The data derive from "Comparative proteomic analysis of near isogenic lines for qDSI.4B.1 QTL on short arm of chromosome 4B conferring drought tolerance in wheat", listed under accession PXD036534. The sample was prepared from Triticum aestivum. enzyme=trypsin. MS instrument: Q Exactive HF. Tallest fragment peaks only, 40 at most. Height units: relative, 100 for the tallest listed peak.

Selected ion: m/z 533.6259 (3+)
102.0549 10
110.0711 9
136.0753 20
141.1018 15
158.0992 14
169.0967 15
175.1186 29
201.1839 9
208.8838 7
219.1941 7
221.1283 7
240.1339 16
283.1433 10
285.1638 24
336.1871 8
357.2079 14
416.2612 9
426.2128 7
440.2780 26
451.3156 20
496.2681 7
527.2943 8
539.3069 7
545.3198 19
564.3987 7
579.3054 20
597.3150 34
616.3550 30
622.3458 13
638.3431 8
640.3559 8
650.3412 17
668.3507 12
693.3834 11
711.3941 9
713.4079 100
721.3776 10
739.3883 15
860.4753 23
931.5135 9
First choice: [iTRAQ8plex]-EYAAFPAAWLR, probability 0.99
Mods: an iTRAQ 8-plex tag on the N-terminus
Calculated mass: 1597.8560 Da
Precursor error: -0.1 ppm
Explained intensity: 67%
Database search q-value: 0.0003
Precursor neutral mass: 1597.856 Da
Fragment matches:
102.0549 10 immonium E
110.0711 9 n/a
136.0753 20 immonium Y
141.1018 15 internal PA-CO
158.0992 14 n/a
169.0967 15 internal PA
175.1186 29 y1
201.1839 9 n/a
208.8838 7 n/a
219.1941 7 n/a
221.1283 7 n/a
240.1339 16 internal PAA
283.1433 10 n/a
285.1638 24 n/a
336.1871 8 n/a
357.2079 14 y6 2+
416.2612 9 n/a
426.2128 7 internal PAAW
440.2780 26 n/a
451.3156 20 n/a
496.2681 7 n/a
527.2943 8 n/a
539.3069 7 n/a
545.3198 19 y4
564.3987 7 n/a
579.3054 20 b2-H2O
597.3150 34 b2
616.3550 30 y5
622.3458 13 n/a
638.3431 8 n/a
640.3559 8 a3
650.3412 17 b3-H2O
668.3507 12 b3
693.3834 11 n/a
711.3941 9 a4
713.4079 100 y6
721.3776 10 b4-H2O
739.3883 15 b4
860.4753 23 y7
931.5135 9 y8